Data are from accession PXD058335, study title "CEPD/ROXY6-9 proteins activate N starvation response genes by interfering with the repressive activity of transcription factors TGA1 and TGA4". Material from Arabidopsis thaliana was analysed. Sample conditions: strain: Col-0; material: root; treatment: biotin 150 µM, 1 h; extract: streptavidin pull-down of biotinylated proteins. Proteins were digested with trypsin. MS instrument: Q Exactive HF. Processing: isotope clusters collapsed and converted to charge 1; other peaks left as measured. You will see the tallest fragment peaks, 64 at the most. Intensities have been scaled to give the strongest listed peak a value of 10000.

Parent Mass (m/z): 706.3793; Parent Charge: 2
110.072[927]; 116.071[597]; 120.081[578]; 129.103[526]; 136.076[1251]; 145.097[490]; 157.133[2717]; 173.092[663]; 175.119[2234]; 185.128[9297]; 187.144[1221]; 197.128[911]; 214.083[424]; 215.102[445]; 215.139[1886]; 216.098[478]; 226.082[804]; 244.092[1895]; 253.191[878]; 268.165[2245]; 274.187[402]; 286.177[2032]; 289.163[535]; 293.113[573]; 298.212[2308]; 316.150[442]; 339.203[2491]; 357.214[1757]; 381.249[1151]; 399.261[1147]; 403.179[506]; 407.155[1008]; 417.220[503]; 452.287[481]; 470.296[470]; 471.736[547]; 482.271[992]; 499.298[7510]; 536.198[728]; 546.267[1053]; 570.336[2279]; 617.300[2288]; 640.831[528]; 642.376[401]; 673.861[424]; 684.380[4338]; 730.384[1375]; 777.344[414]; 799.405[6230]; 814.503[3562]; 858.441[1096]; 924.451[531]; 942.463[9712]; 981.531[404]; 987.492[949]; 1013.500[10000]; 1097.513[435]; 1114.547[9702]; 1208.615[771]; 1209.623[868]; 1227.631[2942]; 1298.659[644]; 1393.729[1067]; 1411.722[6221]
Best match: IALTAE(+14.02)DNAPQVR - high, 90%
Mods: methylation on E6
Bond coverage: 11 of 12
Order not fixed by the main ion series: P10-Q11
Labelled peaks: 175.119 (y1); 274.187 (y2); 499.298 (y4); 570.336 (y5); 684.380 (y6); 799.405 (y7); 942.463 (y8); 471.736 (y8++); 1013.500 (y9); 1114.547 (y10); 1227.631 (y11); 1298.659 (y12); 185.128 (b2); 298.212 (b3); 399.261 (b4); 470.296 (b5); 482.271 (y4-NH3); 924.451 (y8-H2O); 1097.513 (y10-NH3); 1209.623 (y11-H2O); 640.831 (y12-H2O++); 381.249 (b4-H2O); 452.287 (b5-H2O); 157.133 (a2); 145.097 (TA-CO internal); 173.092 (TA internal); 187.144 (LT-CO internal); 197.128 (LT-H2O internal); 215.102 (AE(+14.02) internal); 215.139 (LT internal); 268.165 (ALT-H2O internal); 286.177 (ALT internal); 316.150 (TAE(+14.02) internal); 357.214 (ALTA internal)